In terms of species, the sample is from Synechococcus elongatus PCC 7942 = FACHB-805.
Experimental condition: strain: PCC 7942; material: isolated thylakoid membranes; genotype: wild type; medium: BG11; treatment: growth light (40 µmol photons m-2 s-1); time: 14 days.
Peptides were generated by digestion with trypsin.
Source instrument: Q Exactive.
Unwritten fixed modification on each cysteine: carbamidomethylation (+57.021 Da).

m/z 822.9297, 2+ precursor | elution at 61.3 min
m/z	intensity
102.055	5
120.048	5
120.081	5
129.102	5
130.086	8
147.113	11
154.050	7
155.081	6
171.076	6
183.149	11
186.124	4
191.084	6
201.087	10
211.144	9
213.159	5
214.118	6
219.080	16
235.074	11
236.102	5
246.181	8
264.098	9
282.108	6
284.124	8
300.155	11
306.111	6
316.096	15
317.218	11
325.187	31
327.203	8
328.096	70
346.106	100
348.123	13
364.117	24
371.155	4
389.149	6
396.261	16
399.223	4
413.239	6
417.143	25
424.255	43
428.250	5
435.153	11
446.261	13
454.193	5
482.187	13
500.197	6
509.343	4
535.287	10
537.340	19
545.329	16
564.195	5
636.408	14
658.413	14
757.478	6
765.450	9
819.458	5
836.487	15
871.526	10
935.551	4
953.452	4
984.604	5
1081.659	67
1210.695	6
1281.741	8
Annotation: 102.055 a(1); 129.102 y(1)-H2O; 130.086 y(1)-NH3; 147.113 y(1); 183.149 internal-PL-CO; 186.124 internal-NV-CO; 191.084 internal-M[Oxidation]A-CO; 201.087 internal-AE; 211.144 internal-PL; 213.159 internal-VI; 214.118 internal-NV; 219.080 internal-M[Oxidation]A; 235.074 internal-SM[Oxidation]; 246.181 y(2); 300.155 internal-VEA; 306.111 internal-SM[Oxidation]A; 317.218 y(3); 325.187 internal-PLN; 327.203 internal-LNV; 346.106 b(3)-H2O; 348.123 internal-M[Oxidation]AE; 364.117 b(3); 371.155 b(4)-CH4SO; 399.223 internal-VEAV; 413.239 internal-IVEA; 417.143 b(4)-H2O; 424.255 internal-PLNV; 428.250 y(4)-H2O; 435.153 b(4); 446.261 y(4); 500.197 b(5)-CH4SO; 537.340 internal-PLNVI; 545.329 y(5); 564.195 b(5); 636.408 internal-PLNVIV; 658.413 y(6); 757.478 y(7); 871.526 y(8); 984.604 y(9); 1081.659 y(10); 1210.695 y(11); 1281.741 y(12)
Top hit: ESM[Oxidation]AEPLNVIVEAVK
Posterior probability: 0.99
Competing matches: none in contention
Precursor mass error: +0.5 ppm; Share of listed intensity explained: 72%; Cleavages seen: 12 of 14; From protein: Cell shape-determining protein MreB (mreB, Q31RI7); Residues: 254-268; Organism: Synechococcus elongatus